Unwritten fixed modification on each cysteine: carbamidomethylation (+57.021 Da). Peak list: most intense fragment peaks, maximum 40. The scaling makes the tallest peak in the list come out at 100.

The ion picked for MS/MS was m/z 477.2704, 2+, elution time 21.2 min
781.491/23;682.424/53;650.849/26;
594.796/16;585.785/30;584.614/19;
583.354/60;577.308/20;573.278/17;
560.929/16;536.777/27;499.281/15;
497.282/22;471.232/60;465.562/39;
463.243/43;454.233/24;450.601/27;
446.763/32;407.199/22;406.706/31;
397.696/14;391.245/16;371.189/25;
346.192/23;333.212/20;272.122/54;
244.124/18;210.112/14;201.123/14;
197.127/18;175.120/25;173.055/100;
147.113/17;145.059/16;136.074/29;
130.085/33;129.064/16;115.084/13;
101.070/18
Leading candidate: (carb)-EVVSHVIK
ID confidence: 80%
Assigned peaks:
130.085 y1-NH3
145.059 a1
147.113 y1
173.055 b1
272.122 b2
371.189 b3
391.245 y7^2+
583.354 y5
682.424 y6
781.491 y7

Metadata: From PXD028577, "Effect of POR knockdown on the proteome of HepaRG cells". Sample origin: Homo sapiens. Recorded for this sample: strain: HepaRG; material: differentiated HepaRG cells; genotype: vector control. The protease used was trypsin. Measurements were performed with 6550 iFunnel Q-TOF LC/MS as the instrument.